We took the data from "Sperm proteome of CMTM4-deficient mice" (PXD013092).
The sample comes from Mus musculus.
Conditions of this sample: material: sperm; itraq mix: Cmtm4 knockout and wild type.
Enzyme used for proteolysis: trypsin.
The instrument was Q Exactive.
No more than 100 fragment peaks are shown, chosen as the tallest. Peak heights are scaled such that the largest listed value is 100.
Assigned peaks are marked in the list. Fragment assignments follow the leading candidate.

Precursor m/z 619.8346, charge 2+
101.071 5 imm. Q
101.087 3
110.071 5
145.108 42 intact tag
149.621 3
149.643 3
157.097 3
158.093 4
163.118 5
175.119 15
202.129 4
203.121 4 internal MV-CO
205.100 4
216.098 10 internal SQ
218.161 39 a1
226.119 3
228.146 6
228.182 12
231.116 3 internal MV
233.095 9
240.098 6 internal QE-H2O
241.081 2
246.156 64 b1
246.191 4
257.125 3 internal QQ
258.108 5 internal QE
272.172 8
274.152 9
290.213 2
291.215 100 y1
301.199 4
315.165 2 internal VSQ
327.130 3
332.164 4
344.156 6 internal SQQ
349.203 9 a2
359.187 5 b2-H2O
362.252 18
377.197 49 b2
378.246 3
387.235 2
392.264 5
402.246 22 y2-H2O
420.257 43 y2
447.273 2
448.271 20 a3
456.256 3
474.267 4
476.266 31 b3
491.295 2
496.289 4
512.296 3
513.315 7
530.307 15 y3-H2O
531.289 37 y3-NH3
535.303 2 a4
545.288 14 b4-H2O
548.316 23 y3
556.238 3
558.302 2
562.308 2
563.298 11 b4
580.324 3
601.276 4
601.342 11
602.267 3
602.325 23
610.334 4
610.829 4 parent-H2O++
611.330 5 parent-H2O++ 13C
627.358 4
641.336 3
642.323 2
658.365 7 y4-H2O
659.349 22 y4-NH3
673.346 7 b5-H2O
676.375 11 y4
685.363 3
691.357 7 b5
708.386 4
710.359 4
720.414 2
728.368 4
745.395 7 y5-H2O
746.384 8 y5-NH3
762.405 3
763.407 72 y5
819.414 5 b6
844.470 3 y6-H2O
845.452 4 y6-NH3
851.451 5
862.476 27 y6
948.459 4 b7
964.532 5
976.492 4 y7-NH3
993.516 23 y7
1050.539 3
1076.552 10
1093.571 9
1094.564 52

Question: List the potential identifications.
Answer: (+144.10)-TMVSQQEK(+144.10) [99%]

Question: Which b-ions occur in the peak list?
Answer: b1, b2, b3, b4, b5, b6 and b7.

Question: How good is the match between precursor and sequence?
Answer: From the calculated m/z, 619.8363, an error of -2.7 ppm follows.

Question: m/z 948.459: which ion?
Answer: m/z 948.459, ion b7, the first 7 residues (TMVSQQE), charge 1+.